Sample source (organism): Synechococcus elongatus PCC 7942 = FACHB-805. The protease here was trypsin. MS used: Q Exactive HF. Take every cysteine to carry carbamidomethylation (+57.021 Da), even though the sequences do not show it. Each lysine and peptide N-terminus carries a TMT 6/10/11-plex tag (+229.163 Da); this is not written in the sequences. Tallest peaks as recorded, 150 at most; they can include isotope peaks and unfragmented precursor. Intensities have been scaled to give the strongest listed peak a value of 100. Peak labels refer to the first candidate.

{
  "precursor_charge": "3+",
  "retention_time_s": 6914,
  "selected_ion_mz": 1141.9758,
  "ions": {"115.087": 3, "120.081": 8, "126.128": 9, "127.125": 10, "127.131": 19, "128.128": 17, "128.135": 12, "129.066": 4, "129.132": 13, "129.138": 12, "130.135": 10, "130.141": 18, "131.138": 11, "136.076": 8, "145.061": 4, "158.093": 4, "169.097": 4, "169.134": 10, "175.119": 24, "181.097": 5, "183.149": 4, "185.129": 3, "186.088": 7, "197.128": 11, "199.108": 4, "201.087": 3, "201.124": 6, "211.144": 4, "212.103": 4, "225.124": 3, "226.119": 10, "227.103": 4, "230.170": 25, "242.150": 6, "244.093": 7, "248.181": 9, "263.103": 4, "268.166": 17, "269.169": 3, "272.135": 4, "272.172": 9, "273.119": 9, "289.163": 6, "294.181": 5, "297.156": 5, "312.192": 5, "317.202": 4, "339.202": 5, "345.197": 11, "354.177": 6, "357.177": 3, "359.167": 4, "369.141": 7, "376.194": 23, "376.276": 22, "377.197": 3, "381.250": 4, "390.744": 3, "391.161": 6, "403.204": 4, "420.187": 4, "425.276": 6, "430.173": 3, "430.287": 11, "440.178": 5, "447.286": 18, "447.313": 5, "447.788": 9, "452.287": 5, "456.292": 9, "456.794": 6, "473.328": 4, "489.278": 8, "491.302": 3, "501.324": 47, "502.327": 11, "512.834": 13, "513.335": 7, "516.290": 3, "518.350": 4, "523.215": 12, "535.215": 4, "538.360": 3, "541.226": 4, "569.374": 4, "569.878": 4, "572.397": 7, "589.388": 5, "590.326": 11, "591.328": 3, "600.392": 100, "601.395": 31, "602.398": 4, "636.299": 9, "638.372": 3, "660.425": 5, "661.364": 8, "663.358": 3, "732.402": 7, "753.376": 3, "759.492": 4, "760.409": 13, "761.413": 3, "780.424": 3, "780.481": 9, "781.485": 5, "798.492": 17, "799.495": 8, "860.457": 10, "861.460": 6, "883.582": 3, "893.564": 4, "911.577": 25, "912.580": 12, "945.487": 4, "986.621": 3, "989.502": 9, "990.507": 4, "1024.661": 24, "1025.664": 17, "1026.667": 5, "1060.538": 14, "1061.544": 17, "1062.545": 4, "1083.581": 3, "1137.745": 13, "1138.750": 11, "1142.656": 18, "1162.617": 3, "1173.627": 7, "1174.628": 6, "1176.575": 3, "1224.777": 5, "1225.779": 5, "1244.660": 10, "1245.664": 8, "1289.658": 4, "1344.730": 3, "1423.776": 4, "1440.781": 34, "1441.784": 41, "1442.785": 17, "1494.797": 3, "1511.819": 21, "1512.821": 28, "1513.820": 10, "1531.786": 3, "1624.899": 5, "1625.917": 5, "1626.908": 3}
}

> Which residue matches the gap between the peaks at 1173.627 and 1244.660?
Gap: 71.033 | Match: alanine (A) | Residue mass: 71.037

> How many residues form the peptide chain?
31 residues.

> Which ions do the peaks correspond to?
  175.119 y1 +R
  289.163 y2 +N
  376.194 y3 +S
  489.278 y4 +L
  590.326 y5 +T
  661.364 y6 +A
  732.402 y7 +A
  860.457 y8 +Q
  989.502 y9 +E
  1060.538 y10 +A
  1173.627 y11 +L
  1244.660 y12 +A
  1440.781 y14 +PV
  1511.819 y15 +A
  1624.899 y16 +I
  317.202 b1 +S
  430.287 b2 +I
  501.324 b3 +A
  600.392 b4 +V
  798.492 b6 +PT
  911.577 b7 +L
  1024.661 b8 +L
  1137.745 b9 +I
  1224.777 b10 +S
  158.093 y1-NH3
  272.135 y2-NH3
  359.167 y3-NH3
  663.358 y13-H2O²⁺
  1494.797 y15-NH3
  780.481 b6-H2O
  893.564 b7-H2O
  473.328 a3
  572.397 a4
  883.582 a7
  145.061 internal SG
  169.097 internal AP
  169.134 internal VP-CO
  181.097 internal PT-H2O
  185.129 internal IA
  186.088 internal GQ
  197.128 internal VP
  199.108 internal PT
  201.087 internal AE
  201.124 internal IS
  242.150 internal QI
  244.093 internal DQ
  263.103 internal FD
  268.166 internal AVP
  273.119 internal SGQ
  294.181 internal PTL-H2O
  312.192 internal PTL
  339.202 internal APVA
  357.177 internal DQI
  381.250 internal IAVP
  391.161 internal QFD
  420.187 internal SGQF
  425.276 internal PTLL
  452.287 internal PVALA
  538.360 internal PTLLI
  120.081 immonium F
  230.170 tag ion
  126.128 tag reporter
  127.125 tag reporter
  127.131 tag reporter
  128.128 tag reporter
  128.135 tag reporter
  129.132 tag reporter
  129.138 tag reporter
  130.135 tag reporter
  130.141 tag reporter
  131.138 tag reporter
  269.169 internal AVP isotope
  377.197 y3 isotope
  502.327 b3 isotope
  591.328 y5 isotope
  601.395 b4 isotope
  602.398 b4 2nd isotope
  781.485 b6-H2O isotope
  799.495 b6 isotope
  861.460 y8 isotope
  912.580 b7 isotope
  990.507 y9 isotope
  1025.664 b8 isotope
  1026.667 b8 2nd isotope
  1061.544 y10 isotope
  1062.545 y10 2nd isotope
  1138.750 b9 isotope
  1174.628 y11 isotope
  1225.779 b10 isotope
  1245.664 y12 isotope
  1441.784 y14 isotope
  1442.785 y14 2nd isotope
  1512.821 y15 isotope
  1513.820 y15 2nd isotope

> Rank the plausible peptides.
- SIAVPTLLISGQFDQIAPVALAEQAATLSNR (99%)